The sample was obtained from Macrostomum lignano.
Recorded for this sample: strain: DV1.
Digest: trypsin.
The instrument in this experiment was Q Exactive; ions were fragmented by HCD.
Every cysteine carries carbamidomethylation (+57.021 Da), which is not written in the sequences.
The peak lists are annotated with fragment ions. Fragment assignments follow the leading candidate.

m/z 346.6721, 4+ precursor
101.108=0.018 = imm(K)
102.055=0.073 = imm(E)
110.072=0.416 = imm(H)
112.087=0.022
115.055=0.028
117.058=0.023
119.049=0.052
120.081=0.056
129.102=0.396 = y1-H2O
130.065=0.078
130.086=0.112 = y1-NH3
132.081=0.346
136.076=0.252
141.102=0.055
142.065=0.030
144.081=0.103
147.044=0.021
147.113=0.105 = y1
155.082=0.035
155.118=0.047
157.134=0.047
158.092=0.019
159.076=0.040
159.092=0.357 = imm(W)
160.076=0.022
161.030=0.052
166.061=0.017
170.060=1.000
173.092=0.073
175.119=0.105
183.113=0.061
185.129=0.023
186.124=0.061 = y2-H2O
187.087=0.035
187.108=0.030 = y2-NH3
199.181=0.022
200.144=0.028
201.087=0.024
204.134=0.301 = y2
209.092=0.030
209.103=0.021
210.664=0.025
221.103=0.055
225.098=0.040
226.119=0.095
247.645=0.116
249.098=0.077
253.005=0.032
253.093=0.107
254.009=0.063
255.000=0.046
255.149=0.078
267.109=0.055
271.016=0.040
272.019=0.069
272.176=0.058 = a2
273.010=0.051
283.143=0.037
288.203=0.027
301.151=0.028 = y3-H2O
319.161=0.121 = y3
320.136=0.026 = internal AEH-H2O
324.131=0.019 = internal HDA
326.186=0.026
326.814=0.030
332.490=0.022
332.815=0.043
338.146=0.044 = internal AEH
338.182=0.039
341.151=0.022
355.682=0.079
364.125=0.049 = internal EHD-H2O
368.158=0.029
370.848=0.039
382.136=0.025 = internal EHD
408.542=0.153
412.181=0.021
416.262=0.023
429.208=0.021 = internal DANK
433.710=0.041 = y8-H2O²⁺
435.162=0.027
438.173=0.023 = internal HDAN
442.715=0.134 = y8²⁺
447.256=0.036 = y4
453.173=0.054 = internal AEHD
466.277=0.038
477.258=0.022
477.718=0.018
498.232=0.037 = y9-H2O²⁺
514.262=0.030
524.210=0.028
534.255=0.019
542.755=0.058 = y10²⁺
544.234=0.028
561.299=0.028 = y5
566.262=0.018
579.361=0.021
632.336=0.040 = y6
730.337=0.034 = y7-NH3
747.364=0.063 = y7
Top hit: WIAEHDANKDGK 99%
PTMs: none
Calculated mass: 1382.6579 Da
Backbone bonds with an ion: 9 of 11
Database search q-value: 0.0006
Measured neutral mass: 1382.659 Da
Residues whose order the peaks leave open: W1-I2, A3-E4